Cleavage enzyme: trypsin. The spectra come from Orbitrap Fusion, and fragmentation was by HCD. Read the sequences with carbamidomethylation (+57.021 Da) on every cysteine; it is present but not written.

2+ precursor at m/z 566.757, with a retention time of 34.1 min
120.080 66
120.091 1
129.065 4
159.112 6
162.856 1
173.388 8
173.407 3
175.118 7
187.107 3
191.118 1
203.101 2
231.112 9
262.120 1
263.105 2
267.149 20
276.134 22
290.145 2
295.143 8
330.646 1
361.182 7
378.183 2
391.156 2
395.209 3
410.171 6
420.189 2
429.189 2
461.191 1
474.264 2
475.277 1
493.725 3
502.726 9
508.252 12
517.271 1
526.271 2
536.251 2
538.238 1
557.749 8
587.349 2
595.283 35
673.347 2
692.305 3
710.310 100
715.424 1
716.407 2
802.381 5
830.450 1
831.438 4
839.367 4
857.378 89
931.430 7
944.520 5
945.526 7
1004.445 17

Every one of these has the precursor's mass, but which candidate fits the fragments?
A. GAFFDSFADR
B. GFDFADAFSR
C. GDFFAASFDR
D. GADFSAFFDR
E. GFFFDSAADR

A (GAFFDSFADR).

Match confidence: 99%
Fragment matches:
710.310 → y6
857.378 → y7
120.080 → immonium F
595.283 → y5
276.134 → b3
267.149 → int(FF-CO)
1004.445 → y8
508.252 → y4
502.726 → y8^2+
557.749 → precursor-H2O^2+
295.143 → int(FF)
361.182 → y3
175.118 → y1
410.171 → int(FFD)
839.367 → y7-H2O
129.065 → b2
692.305 → y6-H2O
493.725 → y8-H2O^2+
290.145 → y2
429.189 → y7^2+
420.189 → y7-H2O^2+